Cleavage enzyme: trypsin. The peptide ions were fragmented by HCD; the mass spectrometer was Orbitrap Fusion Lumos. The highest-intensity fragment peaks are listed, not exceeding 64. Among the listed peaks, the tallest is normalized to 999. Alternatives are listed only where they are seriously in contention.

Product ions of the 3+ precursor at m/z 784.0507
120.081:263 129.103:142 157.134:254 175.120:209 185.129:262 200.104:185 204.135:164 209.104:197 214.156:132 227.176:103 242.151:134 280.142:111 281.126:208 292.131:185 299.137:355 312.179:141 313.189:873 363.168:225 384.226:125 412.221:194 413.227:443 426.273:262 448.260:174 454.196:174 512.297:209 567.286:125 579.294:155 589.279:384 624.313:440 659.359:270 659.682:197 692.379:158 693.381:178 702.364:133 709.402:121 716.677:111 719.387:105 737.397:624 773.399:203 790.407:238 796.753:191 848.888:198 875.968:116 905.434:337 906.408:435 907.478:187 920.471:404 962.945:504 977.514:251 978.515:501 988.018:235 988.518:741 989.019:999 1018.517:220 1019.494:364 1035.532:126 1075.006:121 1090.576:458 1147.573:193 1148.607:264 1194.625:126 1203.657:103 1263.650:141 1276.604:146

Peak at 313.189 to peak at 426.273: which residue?
Subtraction gives 113.084, which matches the residue mass of leucine or isoleucine (L/I) (113.084).

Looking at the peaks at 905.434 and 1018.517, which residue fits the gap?
Observed 113.083, residue mass 113.084, matched to leucine or isoleucine (L/I).

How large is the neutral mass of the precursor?
Evaluating 3 × (m/z − 1.00728) gives 2349.130 Da.

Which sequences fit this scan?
{"IAQLLDEGSFEELDMFVTHR": "very high, 99%"}

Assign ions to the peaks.
120.08 -> imm. F; 157.13 -> a2; 175.12 -> y1; 185.13 -> b2; 312.18 -> y2; 313.19 -> b3; 413.23 -> y3; 426.27 -> b4; 512.30 -> y4; 659.36 -> y5; 790.41 -> y6; 848.89 -> y14^2; 905.43 -> y7; 906.41 -> y15^2; 962.95 -> y16^2; 1018.52 -> y8; 1019.49 -> y17^2; 1075.01 -> y18-NH3^2; 1276.60 -> y10
Looks chimeric with: SFGAIGIFAIPEMGR [z=2] - 292.13 -> b3; 363.17 -> b4; 589.28 -> y5; 702.36 -> y6; 773.40 -> y7; 920.47 -> y8; 1090.58 -> y10; 1203.66 -> y11